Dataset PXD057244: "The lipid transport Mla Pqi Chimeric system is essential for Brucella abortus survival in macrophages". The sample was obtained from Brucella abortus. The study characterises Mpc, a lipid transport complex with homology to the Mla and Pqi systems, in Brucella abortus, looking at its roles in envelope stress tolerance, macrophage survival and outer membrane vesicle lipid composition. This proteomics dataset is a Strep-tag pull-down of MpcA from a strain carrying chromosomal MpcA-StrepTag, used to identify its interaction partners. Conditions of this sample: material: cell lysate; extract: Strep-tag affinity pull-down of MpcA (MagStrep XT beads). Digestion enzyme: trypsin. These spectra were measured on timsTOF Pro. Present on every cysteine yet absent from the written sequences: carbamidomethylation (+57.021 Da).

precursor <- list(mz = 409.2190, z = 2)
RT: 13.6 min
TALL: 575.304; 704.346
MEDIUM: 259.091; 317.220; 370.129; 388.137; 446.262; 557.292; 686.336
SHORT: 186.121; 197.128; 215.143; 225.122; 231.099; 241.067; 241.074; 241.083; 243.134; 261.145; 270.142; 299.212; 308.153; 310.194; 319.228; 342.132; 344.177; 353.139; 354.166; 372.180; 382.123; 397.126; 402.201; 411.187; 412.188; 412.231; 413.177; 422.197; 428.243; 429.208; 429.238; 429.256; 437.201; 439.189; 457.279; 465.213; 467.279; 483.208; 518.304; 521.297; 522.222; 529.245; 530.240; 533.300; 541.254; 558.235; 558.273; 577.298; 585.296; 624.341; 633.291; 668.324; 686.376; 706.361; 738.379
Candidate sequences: {"IEEELGK": "very high"}
Formula: C35H60N8O14
Intensity explained: 67%
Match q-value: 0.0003
Fragment matches: [(317.22, "y3"), (446.26, "y4"), (575.30, "y5"), (704.35, "y6"), (243.13, "b2"), (372.18, "b3"), (429.24, "y4-17"), (557.29, "y5-18"), (558.27, "y5-17"), (686.34, "y6-18"), (225.12, "b2-18"), (354.17, "b3-18"), (483.21, "b4-18"), (215.14, "a2"), (231.10, "EE-28 internal"), (241.08, "EE-18 internal"), (259.09, "EE internal"), (388.14, "EEE internal")]